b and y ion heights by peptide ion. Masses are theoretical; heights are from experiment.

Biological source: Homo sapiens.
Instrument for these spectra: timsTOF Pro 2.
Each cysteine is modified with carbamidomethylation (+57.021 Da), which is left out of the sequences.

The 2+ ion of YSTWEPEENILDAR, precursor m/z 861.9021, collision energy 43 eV
(246.156, 24) [y2]
(251.103, 16) [b2]
(352.150, 13) [b3]
(361.183, 9) [y3]
(474.267, 20) [y4]
(538.230, 19) [b4]
(587.351, 14) [y5]
(667.272, 20) [b5]
(701.394, 20) [y6]
(764.325, 12) [b6]
(830.437, 6) [y7]
(959.479, 19) [y8]
(1022.410, 8) [b8]
(1056.532, 100) [y9]
(1185.575, 9) [y10]
(1249.537, 9) [b10]
(1371.654, 12) [y11]
(1472.702, 9) [y12]
(1559.734, 2) [y13]

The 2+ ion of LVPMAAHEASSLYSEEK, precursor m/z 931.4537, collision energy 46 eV
(492.230, 100) [y4]
(512.290, 61) [b5]
(583.327, 81) [b6]
(655.293, 22) [y5]
(720.386, 47) [b7]
(768.377, 95) [y6]
(849.429, 78) [b8]
(855.409, 86) [y7]
(942.441, 62) [y8]
(1007.498, 32) [b10]
(1013.479, 35) [y9]
(1142.521, 22) [y10]
(1350.617, 64) [y12]
(1457.709, 45) [b14]
(1552.695, 17) [y14]
(1649.748, 31) [y15]

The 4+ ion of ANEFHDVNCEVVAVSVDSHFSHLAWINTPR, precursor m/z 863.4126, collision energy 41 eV
(272.172, 32) [y2]
(315.130, 28) [b3]
(373.219, 23) [y3]
(393.716, 40) [y6^2]
(464.201, 35) [b8^2]
(485.777, 40) [y8^2]
(487.262, 18) [y4]
(544.217, 40) [b9^2]
(554.307, 33) [y9^2]
(597.823, 29) [y10^2]
(599.257, 25) [b5]
(600.346, 35) [y5]
(608.738, 100) [b10^2]
(658.272, 32) [b11^2]
(671.357, 24) [y11^2]
(707.806, 33) [b12^2]
(714.284, 9) [b6]
(739.886, 24) [y12^2]
(743.325, 32) [b13^2]
(783.402, 25) [y13^2]
(786.426, 26) [y6]
(792.859, 20) [b14^2]
(813.353, 50) [b7]
(836.375, 24) [b15^2]
(840.916, 56) [y14^2]
(857.463, 15) [y7]
(890.450, 35) [y15^2]
(927.396, 37) [b8]
(933.966, 84) [y16^2]
(943.423, 32) [b17^2]
(970.547, 20) [y8]
(983.500, 30) [y17^2]
(1019.019, 63) [y18^2]
(1068.553, 81) [y19^2]
(1087.426, 38) [b9]
(1107.606, 12) [y9]
(1118.087, 20) [y20^2]
(1172.519, 23) [b21^2]
(1182.608, 7) [y21^2]
(1194.638, 13) [y10]
(1216.469, 10) [b10]
(1241.048, 21) [b22^2]
(1262.624, 22) [y22^2]
(1315.537, 16) [b11]
(1333.109, 14) [b24^2]
(1341.706, 12) [y11]
(1414.606, 10) [b12]
(1485.643, 16) [b13]

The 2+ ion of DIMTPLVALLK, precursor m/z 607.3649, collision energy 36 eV
(229.118, 36) [b2]
(360.159, 53) [b3]
(373.281, 30) [y3]
(444.318, 39) [y4]
(461.206, 45) [b4]
(543.386, 38) [y5]
(656.471, 18) [y6]
(753.523, 100) [y7]
(854.571, 26) [y8]
(985.611, 43) [y9]

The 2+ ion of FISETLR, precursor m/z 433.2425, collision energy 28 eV
(288.203, 11) [y2]
(389.251, 10) [y3]
(477.234, 11) [b4]
(518.293, 19) [y4]
(605.325, 100) [y5]
(718.409, 53) [y6]

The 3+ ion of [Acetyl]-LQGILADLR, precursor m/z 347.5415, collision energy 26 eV
(288.203, 52) [y2]
(341.182, 85) [b3]
(379.232, 50) [y7^2]
(403.230, 100) [y3]
(474.267, 78) [y4]
(567.350, 39) [b5]

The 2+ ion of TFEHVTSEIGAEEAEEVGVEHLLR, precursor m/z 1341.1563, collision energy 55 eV
(515.225, 49) [b4]
(538.346, 46) [y4]
(715.341, 6) [b6]
(766.457, 100) [y6]
(823.478, 27) [y7]
(1044.500, 34) [b9]
(1051.589, 39) [y9]
(1180.632, 46) [y10]

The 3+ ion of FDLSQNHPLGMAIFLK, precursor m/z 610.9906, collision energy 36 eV
(260.197, 9) [y2]
(263.103, 65) [b2]
(376.187, 17) [b3]
(407.265, 40) [y3]
(446.770, 26) [y8^2]
(463.219, 21) [b4]
(495.296, 34) [y9^2]
(520.349, 30) [y4]
(526.762, 17) [b9^2]
(555.272, 29) [b10^2]
(563.826, 30) [y10^2]
(591.277, 13) [b5]
(591.386, 38) [y5]
(620.793, 30) [b11^2]
(620.847, 17) [y11^2]
(656.311, 26) [b12^2]
(684.876, 25) [y12^2]
(705.320, 11) [b6]
(722.427, 35) [y6]
(728.392, 80) [y13^2]
(779.448, 38) [y7]
(784.935, 45) [y14^2]
(842.379, 33) [b7]
(842.448, 61) [y15^2]
(842.929, 33) [b15^2]
(892.532, 26) [y8]
(939.432, 6) [b8]
(989.585, 100) [y9]
(1052.516, 9) [b9]
(1109.537, 14) [b10]
(1126.644, 22) [y10]
(1240.687, 13) [y11]
(1311.615, 15) [b12]
(1368.746, 9) [y12]
(1424.699, 27) [b13]
(1455.778, 12) [y13]

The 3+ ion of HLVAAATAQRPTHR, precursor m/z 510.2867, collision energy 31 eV
(251.150, 34) [b2]
(510.278, 49) [y4]
(510.291, 53) [b10^2]
(519.284, 92) [y9^2]
(554.802, 47) [y10^2]
(590.321, 100) [y11^2]
(639.855, 62) [y12^2]
(696.397, 56) [y13^2]
(865.475, 49) [y7]
(1108.597, 32) [y10]

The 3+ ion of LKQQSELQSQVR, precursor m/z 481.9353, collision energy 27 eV
(242.186, 33) [b2]
(357.693, 51) [b6^2]
(370.245, 53) [b3]
(402.246, 49) [y3]
(489.278, 100) [y4]
(498.303, 46) [b4]
(585.336, 52) [b5]
(601.810, 40) [y10^2]
(617.337, 71) [y5]
(665.857, 52) [y11^2]
(714.378, 54) [b6]
(730.421, 41) [y6]
(827.462, 33) [b7]
(859.463, 26) [y7]
(955.521, 11) [b8]

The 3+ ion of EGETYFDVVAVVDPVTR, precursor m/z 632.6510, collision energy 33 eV
(375.235, 31) [y3]
(472.288, 56) [y4]
(587.315, 51) [y5]
(686.383, 100) [y6]
(727.293, 35) [b6]
(785.452, 52) [y7]
(842.320, 26) [b7]
(856.489, 50) [y8]
(941.389, 15) [b8]